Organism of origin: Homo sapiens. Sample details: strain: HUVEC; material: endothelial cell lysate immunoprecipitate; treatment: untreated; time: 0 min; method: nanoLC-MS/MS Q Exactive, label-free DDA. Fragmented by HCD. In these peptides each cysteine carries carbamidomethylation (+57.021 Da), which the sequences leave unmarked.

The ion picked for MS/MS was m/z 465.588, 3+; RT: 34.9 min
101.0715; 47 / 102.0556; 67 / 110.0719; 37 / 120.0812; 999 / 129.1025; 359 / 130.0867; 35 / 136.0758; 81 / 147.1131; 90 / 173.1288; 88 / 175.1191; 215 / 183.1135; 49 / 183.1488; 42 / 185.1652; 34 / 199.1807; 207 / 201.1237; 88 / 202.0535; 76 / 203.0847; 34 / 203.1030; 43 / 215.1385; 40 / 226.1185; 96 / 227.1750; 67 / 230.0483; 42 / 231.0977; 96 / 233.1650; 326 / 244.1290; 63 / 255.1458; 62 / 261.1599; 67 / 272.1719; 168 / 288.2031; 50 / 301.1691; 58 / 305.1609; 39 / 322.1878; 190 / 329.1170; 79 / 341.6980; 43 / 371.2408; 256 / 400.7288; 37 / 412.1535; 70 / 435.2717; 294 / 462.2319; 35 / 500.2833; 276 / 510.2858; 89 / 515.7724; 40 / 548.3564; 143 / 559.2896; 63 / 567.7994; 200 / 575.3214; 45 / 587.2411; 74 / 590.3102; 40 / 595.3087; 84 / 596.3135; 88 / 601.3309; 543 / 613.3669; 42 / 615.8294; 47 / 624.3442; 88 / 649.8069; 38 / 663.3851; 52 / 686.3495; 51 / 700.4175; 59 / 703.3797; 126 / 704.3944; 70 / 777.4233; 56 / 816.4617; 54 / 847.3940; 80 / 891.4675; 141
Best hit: FLDKNNDLLFR (confidence 0.75) / FIDKNNDLLFR (confidence 0.25)
The I/L forms fit the peaks equally well.
Peak identities for the leading candidate:
120.08 → F immonium
233.17 → a2
435.27 → y3
175.12 → y1
199.18 → int. LL-28
567.80 → y9^2
322.19 → y2
548.36 → y4
891.47 → y7
510.29 → y8^2
624.34 → y10^2
847.39 → b7
261.16 → b2
227.18 → int. LL
559.29 → y9-17^2
244.13 → b4-17^2
777.42 → y6
663.39 → y5
615.83 → y10-17^2
305.16 → y2-17